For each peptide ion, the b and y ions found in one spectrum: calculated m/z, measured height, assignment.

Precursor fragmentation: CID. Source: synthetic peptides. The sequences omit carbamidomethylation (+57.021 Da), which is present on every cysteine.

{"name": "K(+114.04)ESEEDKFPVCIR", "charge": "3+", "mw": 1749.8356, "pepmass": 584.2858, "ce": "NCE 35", "moz": [644.355, 554.251, 322.681, 690.335, 396.215, 517.776, 791.423, 960.427, 547.302, 717.305, 832.332, 448.234, 372.188, 460.263, 646.819, 754.856, 1107.495, 459.220, 480.717, 602.778, 652.312, 588.262, 788.869], "I": [100, 45, 25, 23, 21, 18, 17, 13, 11, 10, 10, 9, 7, 6, 6, 4, 4, 2, 2, 2, 2, 1, 1], "assignment": ["y5+", "b8++", "y5++", "y11++", "y6++", "y8++", "y6+", "b7+", "y4+", "b5+", "b6+", "y3+", "b2+", "y7++", "y10++", "y12++", "b8+", "b3+", "b7++", "b9++", "b10++", "b4+", "b12++"]}

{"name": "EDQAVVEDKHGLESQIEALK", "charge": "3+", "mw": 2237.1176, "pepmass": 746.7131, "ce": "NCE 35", "moz": [848.449, 897.983, 734.394, 798.915, 933.502, 676.880, 1087.599, 612.833, 917.494, 373.135, 1046.513, 543.241, 725.844, 788.451, 444.173, 989.971, 997.531, 1224.658, 642.309, 661.323, 331.234, 573.361, 604.781, 889.931, 954.453, 1030.578, 460.277, 544.303, 701.419, 771.352, 886.379, 245.077, 459.251, 576.270, 833.389], "I": [100, 42, 26, 26, 26, 21, 11, 10, 10, 9, 8, 7, 7, 7, 6, 6, 6, 5, 4, 4, 3, 3, 3, 3, 3, 3, 2, 2, 2, 2, 2, 1, 1, 1, 1], "assignment": ["y15++", "y16++", "y13++", "y14++", "y17++", "y12++", "y10+", "y11++", "y8+", "b3+", "b19++", "b5+", "b13++", "y7+", "b4+", "b18++", "y18++", "y11+", "b6+", "b12++", "y3+", "y5+", "b11++", "b16++", "b17++", "y9+", "y4+", "y10++", "y6+", "b7+", "b8+", "b2+", "y8++", "b10++", "b15++"]}

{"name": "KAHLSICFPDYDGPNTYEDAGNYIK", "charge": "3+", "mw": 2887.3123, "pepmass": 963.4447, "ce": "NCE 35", "moz": [909.431, 1072.495, 858.396, 724.337, 1447.667, 721.333, 1441.659, 990.451, 1173.542, 780.389, 1054.973, 1112.486, 692.823, 1039.953, 665.362, 908.920, 1119.968, 1169.577, 1371.611, 860.378, 1148.005, 1504.689, 752.848, 650.398, 666.824, 810.429, 1384.638, 1332.641, 1233.537, 594.325, 1556.686, 1176.510, 585.292, 1315.069, 537.314, 778.847, 1287.585, 450.282, 479.252, 801.375, 1345.097, 423.260, 917.892, 957.497, 644.296, 1220.026, 966.418, 1276.568, 1719.750, 1931.829, 527.779, 587.275, 1380.616, 405.718, 455.219, 337.198, 1834.777], "I": [100, 70, 48, 44, 44, 40, 40, 39, 39, 36, 36, 35, 34, 33, 32, 30, 28, 28, 28, 27, 27, 26, 22, 21, 20, 20, 20, 18, 17, 16, 16, 15, 14, 14, 11, 10, 9, 8, 8, 8, 8, 6, 6, 6, 5, 5, 4, 4, 4, 4, 3, 3, 3, 2, 2, 1, 1], "assignment": ["y8+", "y9+", "b15++", "b12++", "b12+", "y13++", "y13+", "b17++", "y10+", "y7+", "b18++", "b19++", "y12++", "y18++", "y6+", "b16++", "y19++", "b10+", "b24++", "y15++", "b20++", "b13+", "b13++", "b6+", "b11++", "b7+", "y12+", "b11+", "b22++", "y5+", "y14+", "y20++", "b10++", "b23++", "b5+", "y14++", "y11+", "b4+", "b8++", "b14++", "y23++", "y3+", "y16++", "b8+", "y11++", "y21++", "y17++", "y22++", "y15+", "y17+", "b9++", "y10++", "y24++", "b7++", "y8++", "b3+", "y16+"]}